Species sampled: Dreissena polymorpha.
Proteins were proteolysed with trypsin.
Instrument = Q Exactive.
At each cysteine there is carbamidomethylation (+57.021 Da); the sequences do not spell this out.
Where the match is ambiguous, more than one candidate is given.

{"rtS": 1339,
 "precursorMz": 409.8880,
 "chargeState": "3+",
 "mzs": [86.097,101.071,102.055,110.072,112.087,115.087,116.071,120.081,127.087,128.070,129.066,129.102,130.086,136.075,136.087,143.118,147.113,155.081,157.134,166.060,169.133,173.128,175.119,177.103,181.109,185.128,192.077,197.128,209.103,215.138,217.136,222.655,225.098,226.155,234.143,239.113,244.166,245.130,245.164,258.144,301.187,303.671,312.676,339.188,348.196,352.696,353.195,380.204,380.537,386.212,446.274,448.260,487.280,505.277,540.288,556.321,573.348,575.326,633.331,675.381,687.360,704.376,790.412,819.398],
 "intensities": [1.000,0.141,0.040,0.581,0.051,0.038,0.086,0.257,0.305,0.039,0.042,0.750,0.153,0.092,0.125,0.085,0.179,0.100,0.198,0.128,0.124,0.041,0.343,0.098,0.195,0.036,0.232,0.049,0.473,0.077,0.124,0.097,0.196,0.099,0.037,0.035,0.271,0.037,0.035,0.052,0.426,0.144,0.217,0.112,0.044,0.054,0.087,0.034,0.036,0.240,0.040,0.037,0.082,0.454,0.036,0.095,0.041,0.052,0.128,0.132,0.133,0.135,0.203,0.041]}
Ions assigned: [(147.11, "y1 +K"), (244.17, "y2 +P"), (301.19, "y3 +G"), (448.26, "y4 +F"), (505.28, "y5 +G"), (675.38, "y7 +GL"), (790.41, "y8 +D"), (386.21, "y11(3+) +HTK"), (209.10, "b2 +AH"), (129.10, "y1-H2O"), (130.09, "y1-NH3"), (226.16, "y2-H2O"), (181.11, "a2"), (127.09, "int. GP-CO"), (155.08, "int. GP"), (239.11, "int. HT"), (86.10, "Imm-L/I"), (110.07, "Imm-H"), (120.08, "Imm-F")]
Proposed sequence: AHTKDGLGFGPK
Probability correct: 99%
Modifications: none
Chemical formula: C55H86N16O16
Calculated monoisotopic mass: 1226.6408 Da
Error: +1.1 ppm
Matched intensity: 59%
Bonds covered: 9 of 11
Protein: Transgelin (DPMN_050046, A0A9D4CG07)
Protein positions: 135-146
Organism: Dreissena polymorpha
Neutral mass: 1226.642 Da